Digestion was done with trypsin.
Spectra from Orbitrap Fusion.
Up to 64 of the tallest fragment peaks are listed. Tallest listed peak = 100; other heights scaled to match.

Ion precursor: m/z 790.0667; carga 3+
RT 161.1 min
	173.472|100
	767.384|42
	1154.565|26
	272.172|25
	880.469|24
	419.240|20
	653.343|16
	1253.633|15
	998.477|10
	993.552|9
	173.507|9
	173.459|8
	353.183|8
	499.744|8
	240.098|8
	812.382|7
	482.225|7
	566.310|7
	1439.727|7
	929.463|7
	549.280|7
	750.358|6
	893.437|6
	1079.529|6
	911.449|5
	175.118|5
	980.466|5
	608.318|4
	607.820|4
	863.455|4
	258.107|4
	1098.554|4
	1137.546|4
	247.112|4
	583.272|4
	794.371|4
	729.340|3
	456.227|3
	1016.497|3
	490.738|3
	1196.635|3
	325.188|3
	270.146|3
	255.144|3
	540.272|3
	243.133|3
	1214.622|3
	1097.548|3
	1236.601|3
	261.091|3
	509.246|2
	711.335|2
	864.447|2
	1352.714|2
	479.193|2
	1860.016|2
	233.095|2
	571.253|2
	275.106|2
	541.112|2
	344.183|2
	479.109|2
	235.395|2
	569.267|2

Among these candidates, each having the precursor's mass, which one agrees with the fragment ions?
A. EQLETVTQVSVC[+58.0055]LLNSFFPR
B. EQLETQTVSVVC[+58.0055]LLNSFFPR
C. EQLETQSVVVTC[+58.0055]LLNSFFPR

B, namely EQLETQTVSVVC[+58.0055]LLNSFFPR. b and y ion matches: 14 for A, 17 for B and 12 for C.

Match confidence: almost certain
Peak identities: 175.118 = y1, 233.095 = internal-VC[+58.0055]-CO, 240.098 = b2-H2O, 243.133 = internal-LE, 247.112 = internal-C[+58.0055]L-CO, 255.144 = y2-NH3, 258.107 = b2, 261.091 = internal-VC[+58.0055], 272.172 = y2, 275.106 = internal-C[+58.0055]L, 344.183 = internal-LET, 353.183 = b3-H2O, 419.240 = y3, 482.225 = b4-H2O, 549.280 = y4-NH3, 566.310 = y4, 569.267 = y9-NH3++, 583.272 = b5-H2O, 653.343 = y5, 711.335 = b6-H2O, 729.340 = b6, 750.358 = y6-NH3, 767.384 = y6, 812.382 = b7-H2O, 863.455 = y7-NH3, 880.469 = y7, 911.449 = b8-H2O, 929.463 = b8, 993.552 = y8, 998.477 = b9-H2O, 1016.497 = b9, 1097.548 = b10-H2O, 1137.546 = y9-NH3, 1154.565 = y9, 1196.635 = b11-H2O, 1214.622 = b11, 1236.601 = y10-NH3, 1253.633 = y10, 1352.714 = y11, 1439.727 = y12